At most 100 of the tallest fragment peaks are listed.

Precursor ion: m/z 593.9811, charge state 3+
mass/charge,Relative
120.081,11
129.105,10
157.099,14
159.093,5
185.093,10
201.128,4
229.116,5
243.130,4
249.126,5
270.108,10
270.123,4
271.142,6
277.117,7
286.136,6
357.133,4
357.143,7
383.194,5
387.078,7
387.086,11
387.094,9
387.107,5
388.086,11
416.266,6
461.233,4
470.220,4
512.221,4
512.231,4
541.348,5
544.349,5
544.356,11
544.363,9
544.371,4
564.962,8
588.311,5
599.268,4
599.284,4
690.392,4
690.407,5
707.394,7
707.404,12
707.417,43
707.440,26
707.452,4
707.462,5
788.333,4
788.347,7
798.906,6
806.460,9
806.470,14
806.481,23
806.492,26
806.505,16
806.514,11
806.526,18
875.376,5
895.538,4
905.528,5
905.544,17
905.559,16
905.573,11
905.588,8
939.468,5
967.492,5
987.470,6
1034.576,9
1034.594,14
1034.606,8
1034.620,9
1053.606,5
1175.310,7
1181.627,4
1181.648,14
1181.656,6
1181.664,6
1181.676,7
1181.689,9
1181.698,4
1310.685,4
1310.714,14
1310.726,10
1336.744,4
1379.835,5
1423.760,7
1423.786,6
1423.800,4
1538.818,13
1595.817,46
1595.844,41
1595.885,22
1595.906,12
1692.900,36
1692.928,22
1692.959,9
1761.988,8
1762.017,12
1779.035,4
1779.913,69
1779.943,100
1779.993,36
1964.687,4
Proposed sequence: SPGDLEFEVVYKRLQ
Estimated probability: 99%
Theoretical neutral mass: 1778.9203 Da
Bonds covered: 12 of 14
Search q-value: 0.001
Protein match: Cytokine receptor common subunit beta (CSF2RB, P32927)
Protein positions: 165-179
Precursor neutral mass: 1778.921 Da
Stretches of unproven order: R13-Q15
Peak labels:
ion	m/z
y3	416.266
y4	544.356
y5	707.417
y6	806.492
y7	905.559
y8	1034.594
y9	1181.664
y10	1310.714
y11	1423.800
y12	1538.818
y13	1595.844
y14	1692.900
b2	185.093
b4	357.143
b5	470.220
b6	599.268
b8	875.376
y2-NH3	243.130
y5-NH3	690.392
a2	157.099
precursor-NH3+++	588.311
precursor	1779.943
internal PGD	270.108
internal GDL	286.136
internal PGDL	383.194
internal PGDLE	512.231
imm F	120.081

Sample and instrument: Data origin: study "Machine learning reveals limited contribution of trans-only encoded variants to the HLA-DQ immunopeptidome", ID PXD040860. Species: Homo sapiens. No enzymatic digestion preceded the measurement of these peptides. The instrument in this experiment was TripleTOF 5600.